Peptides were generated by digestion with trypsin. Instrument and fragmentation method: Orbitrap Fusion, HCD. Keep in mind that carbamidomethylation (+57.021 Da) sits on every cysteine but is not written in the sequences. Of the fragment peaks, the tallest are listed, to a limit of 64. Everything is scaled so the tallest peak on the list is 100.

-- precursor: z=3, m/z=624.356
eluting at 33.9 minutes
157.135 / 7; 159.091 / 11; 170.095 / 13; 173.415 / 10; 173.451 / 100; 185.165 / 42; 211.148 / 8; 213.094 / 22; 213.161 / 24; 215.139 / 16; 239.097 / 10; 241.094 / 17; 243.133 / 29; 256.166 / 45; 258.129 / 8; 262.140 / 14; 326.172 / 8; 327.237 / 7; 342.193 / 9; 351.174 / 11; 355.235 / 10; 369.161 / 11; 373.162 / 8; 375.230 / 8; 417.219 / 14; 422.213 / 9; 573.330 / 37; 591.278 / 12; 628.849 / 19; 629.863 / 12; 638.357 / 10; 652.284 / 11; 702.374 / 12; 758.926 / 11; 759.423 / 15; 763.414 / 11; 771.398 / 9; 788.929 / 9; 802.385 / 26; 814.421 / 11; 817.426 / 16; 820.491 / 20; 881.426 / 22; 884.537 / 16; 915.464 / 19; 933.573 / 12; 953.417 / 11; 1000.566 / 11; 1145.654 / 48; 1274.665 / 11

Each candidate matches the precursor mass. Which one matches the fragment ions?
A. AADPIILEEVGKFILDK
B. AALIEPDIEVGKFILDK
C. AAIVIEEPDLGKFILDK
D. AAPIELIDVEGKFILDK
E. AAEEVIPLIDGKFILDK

C fits best. Totals of matched b and y ions: 3 for A, 4 for B, 10 for C, 3 for D and 4 for E.

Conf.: 99%
Peak labels:
- 256.166: b3
- 262.140: y2
- 326.172: int PDL
- 327.237: a4
- 355.235: b4
- 375.230: y3
- 573.330: y10²⁺
- 628.849: y11-H2O²⁺
- 702.374: y12²⁺
- 758.926: y13²⁺
- 759.423: y13²⁺ M+1
- 820.491: y7
- 933.573: y8
- 1145.654: y10